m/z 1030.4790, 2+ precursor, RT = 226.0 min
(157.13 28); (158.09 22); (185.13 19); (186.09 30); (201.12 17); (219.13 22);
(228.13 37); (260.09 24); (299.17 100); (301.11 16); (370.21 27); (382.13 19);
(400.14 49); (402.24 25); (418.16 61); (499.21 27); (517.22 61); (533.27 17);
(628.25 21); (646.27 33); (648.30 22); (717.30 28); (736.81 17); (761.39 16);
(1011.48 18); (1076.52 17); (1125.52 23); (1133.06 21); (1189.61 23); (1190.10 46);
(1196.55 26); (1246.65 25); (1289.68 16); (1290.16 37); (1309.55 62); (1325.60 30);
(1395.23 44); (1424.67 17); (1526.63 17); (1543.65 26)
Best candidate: SGDSAVEANSYLDYAINALS (prob. 0.90)
Chemical formula: C88H134N22O35 | Mass error: +2.5 ppm | Cleavages seen: 8 of 19 | Precursor neutral mass: 2058.943 Da | Order not shown by the fragments: S1-D3, S4-A5, N9-D13, Y14-A15, I16-A18, L19-S20
Assigned peaks: {"201.12": "y2-H2O", "219.13": "y2", "260.09": "b3", "299.17": "internal-AIN", "370.21": "internal-AINA", "400.14": "b5-H2O", "418.16": "b5", "499.21": "b6-H2O", "517.22": "b6", "628.25": "b7-H2O", "646.27": "b7", "717.30": "b8", "1309.55": "b13", "1526.63": "b15-NH3", "1543.65": "b15"}

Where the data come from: The biological material was derived from Phormidium sp. OSCR. Sample conditions: material: cell pellet; treatment: 13C-bicarbonate (2% 13C); setting: stirred photobioreactor, 16:8 h light:dark. Proteolysis: trypsin. Instrument and fragmentation method: Q Exactive, HCD.